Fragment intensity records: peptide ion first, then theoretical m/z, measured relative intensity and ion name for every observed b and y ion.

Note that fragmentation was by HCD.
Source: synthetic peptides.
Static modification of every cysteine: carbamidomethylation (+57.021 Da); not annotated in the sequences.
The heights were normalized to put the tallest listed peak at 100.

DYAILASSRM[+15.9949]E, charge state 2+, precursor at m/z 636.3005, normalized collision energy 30
(148.060; 4) "y1"|(279.098; 54) "b2"|(295.096; 3) "y2"|(350.135; 100) "b3"|(405.195; 2) "y7^2"
(451.197; 3) "y3"|(463.219; 25) "b4"|(538.229; 9) "y4"|(576.303; 5) "b5"|(625.261; 30) "y5"
(647.340; 2) "b6"|(696.298; 58) "y6"|(809.382; 69) "y7"|(922.466; 16) "y8"|(977.505; 3) "b9"
(993.503; 9) "y9"

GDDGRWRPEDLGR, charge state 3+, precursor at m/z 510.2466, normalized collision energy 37
(173.056; 29) "b2"|(175.119; 35) "y1"|(232.140; 10) "y2"|(288.083; 6) "b3"|(343.677; 21) "y6^2"
(345.224; 100) "y3"|(421.728; 17) "y7^2"|(422.196; 17) "b7^2"|(460.251; 35) "y4"|(514.767; 65) "y8^2"
(535.244; 8) "b9^2"|(589.294; 19) "y5"|(592.758; 67) "b10^2"|(649.300; 8) "b11^2"|(677.810; 12) "b12^2"
(686.347; 73) "y6"

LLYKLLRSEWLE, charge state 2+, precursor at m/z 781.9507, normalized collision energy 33
(148.060; 20) "y1"|(227.175; 69) "b2"|(261.145; 31) "y2"|(518.334; 11) "b4"|(558.842; 15) "b9^2"
(587.335; 15) "y9^2"|(631.418; 20) "b5"|(651.882; 38) "b10^2"|(668.867; 23) "y10^2"|(708.424; 20) "b11^2"
(744.502; 7) "b6"|(819.400; 24) "y6"|(932.484; 54) "y7"|(1045.568; 100) "y8"|(1116.678; 36) "b9"
(1173.663; 57) "y9"|(1302.757; 25) "b10"|(1336.726; 66) "y10"|(1449.810; 8) "y11"

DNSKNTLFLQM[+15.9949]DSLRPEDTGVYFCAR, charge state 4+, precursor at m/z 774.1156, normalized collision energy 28
(175.119; 26) "y1"|(230.077; 12) "b2"|(246.156; 7) "y2"|(358.663; 23) "y5^2"|(387.193; 6) "b7^2"
(406.187; 24) "y3"|(445.204; 6) "b4"|(460.727; 9) "b8^2"|(553.255; 69) "y4"|(559.247; 7) "b5"
(581.299; 9) "b10^2"|(657.793; 7) "y11^2"|(660.295; 30) "b6"|(716.318; 100) "y5"|(725.338; 21) "y18^3"
(735.843; 14) "y12^2"|(773.379; 57) "b7"|(792.385; 36) "y13^2"|(793.381; 18) "b21^3"|(815.387; 10) "y6"
(835.901; 36) "y14^2"|(872.408; 19) "y7"|(890.438; 17) "b15^2"|(893.415; 72) "y15^2"|(920.447; 68) "b8"
(966.933; 88) "y16^2"|(973.456; 21) "y8"|(1003.486; 10) "b17^2"|(1030.962; 52) "y17^2"|(1033.531; 21) "b9"
(1061.000; 9) "b18^2"|(1087.504; 15) "y18^2"|(1088.483; 26) "y9"|(1140.034; 20) "b20^2"|(1161.038; 8) "y19^2"
(1314.578; 7) "y11"

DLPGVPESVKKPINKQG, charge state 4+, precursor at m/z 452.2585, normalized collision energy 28
(204.098; 3) "y2"|(229.118; 13) "b2"|(328.690; 1) "y6^2"|(366.893; 4) "y10^3"|(392.737; 1) "y7^2"
(442.258; 17) "y12^3"|(446.236; 2) "y4"|(456.785; 2) "y8^2"|(475.280; 1) "y13^3"|(494.288; 4) "y14^3"
(506.319; 1) "y9^2"|(526.638; 100) "y15^3"|(549.835; 4) "y10^2"|(614.356; 1) "y11^2"|(656.373; 6) "y6"
(662.883; 40) "y12^2"|(712.417; 2) "y13^2"|(740.928; 10) "y14^2"|(784.468; 2) "y7"

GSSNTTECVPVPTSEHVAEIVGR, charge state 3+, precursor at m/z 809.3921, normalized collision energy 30
(145.061; 2) "b2"|(232.140; 3) "y2"|(331.209; 3) "y3"|(346.136; 2) "b4"|(440.754; 3) "y8^2"
(444.293; 3) "y4"|(447.183; 5) "b5"|(548.791; 3) "y10^2"|(573.336; 2) "y5"|(644.373; 12) "y6"
(647.841; 100) "y12^2"|(697.375; 4) "y13^2"|(743.441; 6) "y7"|(745.902; 58) "y14^2"|(795.436; 11) "y15^2"
(875.451; 6) "y16^2"|(880.500; 7) "y8"|(936.373; 1) "b9"|(939.973; 7) "y17^2"|(990.496; 10) "y18^2"
(1009.543; 2) "y9"|(1041.020; 2) "y19^2"|(1096.575; 4) "y10"|(1197.622; 2) "y11"|(1294.675; 27) "y12"
(1490.796; 14) "y14"

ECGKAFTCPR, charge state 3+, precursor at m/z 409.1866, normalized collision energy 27
(136.589; 6) "y2^2"|(175.119; 22) "y1"|(216.605; 5) "y3^2"|(267.129; 8) "y4^2"|(272.172; 94) "y2"
(290.081; 3) "b2"|(340.663; 2) "y5^2"|(432.202; 73) "y3"|(440.229; 7) "y7^2"|(468.740; 43) "y8^2"
(533.250; 100) "y4"|(548.755; 25) "y9^2"|(680.318; 28) "y5"|(693.302; 1) "b6"|(751.356; 46) "y6"